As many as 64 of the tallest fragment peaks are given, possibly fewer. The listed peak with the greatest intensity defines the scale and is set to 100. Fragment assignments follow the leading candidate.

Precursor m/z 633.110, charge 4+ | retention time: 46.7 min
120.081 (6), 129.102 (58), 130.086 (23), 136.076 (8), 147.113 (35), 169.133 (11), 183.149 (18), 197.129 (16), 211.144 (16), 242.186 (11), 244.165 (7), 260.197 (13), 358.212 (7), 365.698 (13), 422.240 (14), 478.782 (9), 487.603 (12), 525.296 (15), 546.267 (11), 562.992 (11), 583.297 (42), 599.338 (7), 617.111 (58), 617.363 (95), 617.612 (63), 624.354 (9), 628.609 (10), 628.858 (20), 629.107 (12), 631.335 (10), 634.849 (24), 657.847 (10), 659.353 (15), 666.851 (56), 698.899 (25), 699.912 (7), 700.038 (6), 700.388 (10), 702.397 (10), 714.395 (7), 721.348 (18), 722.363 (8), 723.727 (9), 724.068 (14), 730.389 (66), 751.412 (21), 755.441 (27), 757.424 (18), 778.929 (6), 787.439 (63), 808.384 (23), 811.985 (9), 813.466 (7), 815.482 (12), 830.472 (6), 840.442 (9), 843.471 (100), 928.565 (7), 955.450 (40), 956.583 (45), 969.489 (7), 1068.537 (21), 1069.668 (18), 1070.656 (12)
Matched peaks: y1-H2O at 129.102, y1-NH3 at 130.086, Y immonium at 136.076, y1 at 147.113, y2-H2O at 242.186, y2 at 260.197, b6²⁺ at 365.698, b7²⁺ at 422.240, b8²⁺ at 478.782, y13³⁺ at 487.603, y14³⁺ at 525.296, b4 at 546.267, y15³⁺ at 562.992, p-CH4SO⁴⁺ at 617.111, p-CH4SO⁴⁺ iso1 at 617.363, p-CH4SO⁴⁺ iso2 at 617.612, p-H2O⁴⁺ at 628.609, p-NH3⁴⁺ at 628.858, p-NH3⁴⁺ iso1 at 629.107, y11²⁺ at 631.335, y12-CH4SO²⁺ at 634.849, y12-H2O²⁺ at 657.847, b5 at 659.353, y12²⁺ at 666.851, a6 at 702.397, b19³⁺ at 723.727, b19³⁺ iso1 at 724.068, b6 at 730.389, y14-CH4SO²⁺ at 755.441, y14-NH3²⁺ at 778.929, y14²⁺ at 787.439, a7 at 815.482, b7 at 843.471
First choice: PRYELALILKAM[Oxidation]QRPETAATLK [0.99]
Modified residues: oxidation on M12 | Elemental formula: C113H193N31O32S | Explained intensity: 66% | Cleavages seen: 11 of 21 | From protein: Small ribosomal subunit protein bS6m (MRPS6, P82932) | Protein positions: 2-23 | Precursor neutral mass: 2528.411 Da | Residues the ladder does not order: P1-E4, M12-A19

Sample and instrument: Source organism: Homo sapiens. Proteins were cut into peptides with trypsin. Ions fragmented via HCD.